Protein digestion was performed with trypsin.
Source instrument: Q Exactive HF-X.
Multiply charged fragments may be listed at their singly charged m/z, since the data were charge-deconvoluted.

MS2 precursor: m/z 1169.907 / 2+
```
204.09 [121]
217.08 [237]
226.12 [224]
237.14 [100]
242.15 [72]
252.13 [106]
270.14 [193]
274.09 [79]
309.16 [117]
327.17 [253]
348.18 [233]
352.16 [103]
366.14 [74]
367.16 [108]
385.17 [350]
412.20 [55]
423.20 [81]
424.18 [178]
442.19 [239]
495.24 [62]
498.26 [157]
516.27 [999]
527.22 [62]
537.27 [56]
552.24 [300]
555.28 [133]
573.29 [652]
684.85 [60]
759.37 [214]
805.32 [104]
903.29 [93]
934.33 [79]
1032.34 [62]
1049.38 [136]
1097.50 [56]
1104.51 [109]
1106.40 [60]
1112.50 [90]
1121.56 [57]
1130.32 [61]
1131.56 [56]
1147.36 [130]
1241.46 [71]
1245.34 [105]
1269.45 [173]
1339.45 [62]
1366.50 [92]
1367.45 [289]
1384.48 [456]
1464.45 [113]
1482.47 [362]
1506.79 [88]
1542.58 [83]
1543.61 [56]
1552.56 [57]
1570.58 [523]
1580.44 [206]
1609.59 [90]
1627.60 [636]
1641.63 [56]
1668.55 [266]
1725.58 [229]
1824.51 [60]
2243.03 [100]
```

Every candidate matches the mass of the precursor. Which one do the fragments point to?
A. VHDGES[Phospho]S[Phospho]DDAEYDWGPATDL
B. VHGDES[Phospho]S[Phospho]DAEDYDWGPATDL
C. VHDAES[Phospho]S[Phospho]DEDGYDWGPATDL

Candidate C. Ion matches (b and y): 7 for A, 6 for B and 10 for C.

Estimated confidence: 99%
Assigned peaks: y_3 (348.18) | y_5 (516.27) | y_6 (573.29) | y_7 (759.37) | b_2 (237.14) | b_3 (352.16) | b_4 (423.20) | b_5 (552.24) | b_10 (1245.34) | b_13 (1580.44) | y_5-H2O (498.26) | y_6-H2O (555.28) | b_8-H3PO4 (903.29) | b_9-H3PO4 (1032.34) | b_10-H3PO4 (1147.36) | b_12-H3PO4 (1367.45) | b_13-H3PO4 (1482.47) | b_14-H3PO4 (1668.55) | b_15-H3PO4 (1725.58) | internal TD (217.08) | internal GPA (226.12) | internal PAT-H2O (252.13) | internal PAT (270.14) | internal GPAT (327.17) | internal PATD (385.17) | internal WGPA (412.20)